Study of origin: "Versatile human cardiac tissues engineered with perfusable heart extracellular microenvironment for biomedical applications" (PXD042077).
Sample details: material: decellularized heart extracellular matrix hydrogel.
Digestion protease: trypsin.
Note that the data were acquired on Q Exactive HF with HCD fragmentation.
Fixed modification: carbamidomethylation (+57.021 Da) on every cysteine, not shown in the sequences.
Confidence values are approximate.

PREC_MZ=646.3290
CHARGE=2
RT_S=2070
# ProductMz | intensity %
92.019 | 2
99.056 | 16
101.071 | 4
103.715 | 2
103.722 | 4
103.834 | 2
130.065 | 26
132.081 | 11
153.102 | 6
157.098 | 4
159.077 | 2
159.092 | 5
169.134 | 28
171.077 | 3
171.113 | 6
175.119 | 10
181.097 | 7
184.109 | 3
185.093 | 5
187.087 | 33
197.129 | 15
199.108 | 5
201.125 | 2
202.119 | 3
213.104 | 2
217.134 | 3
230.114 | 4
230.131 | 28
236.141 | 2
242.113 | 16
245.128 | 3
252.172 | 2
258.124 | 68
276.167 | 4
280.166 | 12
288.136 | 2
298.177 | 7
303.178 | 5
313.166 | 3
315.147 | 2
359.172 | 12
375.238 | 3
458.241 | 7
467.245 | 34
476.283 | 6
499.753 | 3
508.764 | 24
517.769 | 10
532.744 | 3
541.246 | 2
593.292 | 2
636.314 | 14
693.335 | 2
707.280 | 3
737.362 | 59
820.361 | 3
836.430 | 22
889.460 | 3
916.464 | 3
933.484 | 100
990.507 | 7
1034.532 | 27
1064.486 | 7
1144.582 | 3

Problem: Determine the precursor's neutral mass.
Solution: The expression (m/z − 1.00728) × 2 evaluates to 1290.643 Da.

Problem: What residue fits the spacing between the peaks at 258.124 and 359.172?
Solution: The difference is 101.048, which corresponds to threonine (T), residue mass 101.048.

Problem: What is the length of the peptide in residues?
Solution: Number of residues: 11.

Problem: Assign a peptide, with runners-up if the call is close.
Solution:
1. AWTPVTCTVTR: 0.99

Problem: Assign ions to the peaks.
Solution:
933.484,y8
258.124,b2
737.362,y6
467.245,y8^2
169.134,int PV-CO
230.131,a2
1034.532,y9
508.764,y9-H2O^2
836.430,y7
197.129,int PV
636.314,y5
280.166,int TPV-H2O
359.172,b3
517.769,y9^2
175.119,y1
298.177,int TPV
181.097,int TP-H2O
458.241,y8-H2O^2
476.283,y4
171.113,int TP-CO
159.092,immonium W
199.108,int TP
276.167,y2
375.238,y3
916.464,y8-NH3
201.125,int VT
288.136,int WT

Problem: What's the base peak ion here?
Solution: Ion y8 is the peak at m/z 933.484: the last 8 residues (PVTCTVTR), charge 1+.

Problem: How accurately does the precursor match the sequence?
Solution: The expected m/z is 646.3268, making the error +3.4 ppm.